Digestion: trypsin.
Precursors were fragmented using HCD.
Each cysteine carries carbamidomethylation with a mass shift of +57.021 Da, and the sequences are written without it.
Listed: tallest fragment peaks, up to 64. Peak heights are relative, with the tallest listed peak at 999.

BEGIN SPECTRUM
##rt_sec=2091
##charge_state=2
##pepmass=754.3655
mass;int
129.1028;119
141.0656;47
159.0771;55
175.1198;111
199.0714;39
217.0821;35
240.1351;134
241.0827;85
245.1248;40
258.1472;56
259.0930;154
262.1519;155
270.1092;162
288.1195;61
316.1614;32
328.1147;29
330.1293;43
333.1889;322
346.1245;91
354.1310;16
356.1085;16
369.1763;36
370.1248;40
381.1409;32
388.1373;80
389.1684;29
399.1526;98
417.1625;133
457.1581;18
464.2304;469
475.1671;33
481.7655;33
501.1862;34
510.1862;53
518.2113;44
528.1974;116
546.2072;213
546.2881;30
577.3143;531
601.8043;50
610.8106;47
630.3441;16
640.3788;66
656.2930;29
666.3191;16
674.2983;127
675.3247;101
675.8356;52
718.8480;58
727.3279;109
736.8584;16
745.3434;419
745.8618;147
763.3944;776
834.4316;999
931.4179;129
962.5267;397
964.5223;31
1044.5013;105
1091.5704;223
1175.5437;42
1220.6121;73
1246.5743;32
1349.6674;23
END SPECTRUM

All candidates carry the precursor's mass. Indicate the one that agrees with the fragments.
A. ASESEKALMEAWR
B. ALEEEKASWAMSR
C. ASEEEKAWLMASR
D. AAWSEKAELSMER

Final answer: C, ASEEEKAWLMASR. The number of matched b and y ions is 8 for A, 7 for B, 26 for C and 2 for D.

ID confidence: secure
Identified fragments: 141.07 (b(2)-H2O), 159.08 (b(2)), 175.12 (y(1)), 199.07 (SE-H2O internal), 217.08 (SE internal), 240.14 (EK-H2O internal), 241.08 (EE-H2O internal), 245.12 (y(2)-NH3), 258.15 (EK internal), 259.09 (EE internal), 262.15 (y(2)), 270.11 (b(3)-H2O), 288.12 (b(3)), 316.16 (y(3)-NH3), 328.11 (SEE-H2O internal), 333.19 (y(3)), 346.12 (SEE internal), 370.12 (EEE-H2O internal), 388.14 (EEE internal), 389.17 (a(4)), 399.15 (b(4)-H2O), 417.16 (b(4)), 464.23 (y(4)), 475.17 (SEEE internal), 481.77 (y(8)++), 518.21 (a(5)), 528.20 (b(5)-H2O), 546.21 (b(5)), 546.29 (y(9)++), 577.31 (y(5)), 601.80 (y(10)-H2O++), 610.81 (y(10)++), 656.29 (b(6)-H2O), 674.30 (b(6)), 675.32 (y(11)++), 718.85 (y(12)++), 727.33 (b(7)-H2O), 745.34 (b(7)), 763.39 (y(6)), 834.43 (y(7)), 931.42 (b(8)), 962.53 (y(8)), 1044.50 (b(9)), 1091.57 (y(9)), 1175.54 (b(10)), 1220.61 (y(10)), 1246.57 (b(11)), 1349.67 (y(11))